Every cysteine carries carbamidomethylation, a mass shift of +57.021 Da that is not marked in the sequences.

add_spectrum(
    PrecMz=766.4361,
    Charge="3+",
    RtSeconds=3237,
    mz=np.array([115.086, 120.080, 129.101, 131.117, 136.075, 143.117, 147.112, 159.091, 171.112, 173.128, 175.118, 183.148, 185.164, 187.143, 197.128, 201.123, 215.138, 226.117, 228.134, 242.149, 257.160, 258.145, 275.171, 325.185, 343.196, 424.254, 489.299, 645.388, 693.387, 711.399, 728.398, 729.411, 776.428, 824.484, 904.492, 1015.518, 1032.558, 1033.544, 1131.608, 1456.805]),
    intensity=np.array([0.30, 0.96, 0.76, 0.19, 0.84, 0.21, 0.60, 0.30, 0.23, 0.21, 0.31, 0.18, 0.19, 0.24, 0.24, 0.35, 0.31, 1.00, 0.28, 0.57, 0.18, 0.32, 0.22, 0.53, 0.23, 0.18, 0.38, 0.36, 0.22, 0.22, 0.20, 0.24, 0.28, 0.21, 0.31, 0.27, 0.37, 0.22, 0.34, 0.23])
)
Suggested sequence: IQTALTTLPQVVQQMGVTIQK
Confidence: confident, 99%
Modified residues: none
Chemical formula: C101H177N27O31S
Calculated monoisotopic mass: 2296.2825 Da
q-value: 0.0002
Residues whose order the peaks leave open: I1-Q2, A4-T7, P9-V11, G16-V17, T18-I19
Explained peaks:
- y1, 147.112
- y2, 275.171
- y4, 489.299
- y6, 645.388
- y7, 776.428
- y8, 904.492
- y9, 1032.558
- y10, 1131.608
- y13^2, 728.398
- b2, 242.149
- b3, 343.196
- b7, 729.411
- y1-18, 129.101
- y2-18, 257.160
- y2-17, 258.145
- y9-17, 1015.518
- b3-18, 325.185
- b7-18, 711.399
- b8-18, 824.484
- internal VT-28, 173.128
- internal LT-28, 187.143
- internal LT-18, 197.128
- internal VT, 201.123
- internal LT, 215.138
- internal PQ, 226.117
- internal QV, 228.134
- internal PQVV, 424.254

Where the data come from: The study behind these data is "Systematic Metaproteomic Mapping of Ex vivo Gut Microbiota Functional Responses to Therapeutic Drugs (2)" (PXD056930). Sample conditions: organism: human gut metagenome; material: feces (ex vivo cultured gut microbiota). The enzyme used for digestion was trypsin. Instrument: Orbitrap Exploris 480, HCD.